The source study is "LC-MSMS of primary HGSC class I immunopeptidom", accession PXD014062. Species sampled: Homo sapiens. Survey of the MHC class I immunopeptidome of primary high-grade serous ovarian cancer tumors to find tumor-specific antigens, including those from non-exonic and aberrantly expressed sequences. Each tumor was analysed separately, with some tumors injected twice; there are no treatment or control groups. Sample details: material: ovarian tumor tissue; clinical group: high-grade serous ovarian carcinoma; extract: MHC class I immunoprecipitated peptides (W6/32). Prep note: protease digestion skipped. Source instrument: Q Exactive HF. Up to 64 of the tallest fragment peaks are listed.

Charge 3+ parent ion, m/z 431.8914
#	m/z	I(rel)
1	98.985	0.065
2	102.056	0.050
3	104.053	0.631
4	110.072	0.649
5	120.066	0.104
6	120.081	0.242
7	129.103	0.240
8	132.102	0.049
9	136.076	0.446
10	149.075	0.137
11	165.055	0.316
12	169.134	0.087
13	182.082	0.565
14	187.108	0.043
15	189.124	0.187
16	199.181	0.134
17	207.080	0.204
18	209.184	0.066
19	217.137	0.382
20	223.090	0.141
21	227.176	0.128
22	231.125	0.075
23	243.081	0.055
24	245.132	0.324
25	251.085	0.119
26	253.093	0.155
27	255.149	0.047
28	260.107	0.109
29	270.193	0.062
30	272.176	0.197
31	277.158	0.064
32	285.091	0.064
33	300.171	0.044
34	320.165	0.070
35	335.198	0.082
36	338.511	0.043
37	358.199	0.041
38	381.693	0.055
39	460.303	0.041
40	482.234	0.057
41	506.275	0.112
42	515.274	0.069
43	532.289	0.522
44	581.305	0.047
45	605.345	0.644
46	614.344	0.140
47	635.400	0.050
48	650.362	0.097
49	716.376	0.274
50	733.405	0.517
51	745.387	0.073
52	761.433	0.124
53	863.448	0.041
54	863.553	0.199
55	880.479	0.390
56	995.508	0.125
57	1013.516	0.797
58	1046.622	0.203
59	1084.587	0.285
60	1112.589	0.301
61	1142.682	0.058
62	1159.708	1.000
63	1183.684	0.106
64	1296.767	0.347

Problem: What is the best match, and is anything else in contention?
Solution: {"RLFDTKHDVY": 0.99}

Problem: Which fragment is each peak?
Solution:
110.072	imm H
120.081	imm F
136.076	imm Y
182.082	y1
270.193	b2
381.693	y6^2+
482.234	DTKH internal
532.289	b4
761.433	b6
880.479	b7-H2O
995.508	b8-H2O
1013.516	b8
1084.587	a9
1112.589	b9

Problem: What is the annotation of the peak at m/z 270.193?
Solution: That's b2 at m/z 270.193, in other words the first 2 residues (RL), charge 1+.

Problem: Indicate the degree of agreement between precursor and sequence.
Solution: The error is +0.8 ppm, given a calculated m/z of 431.8911.

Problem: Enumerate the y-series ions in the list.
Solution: y1 and y6.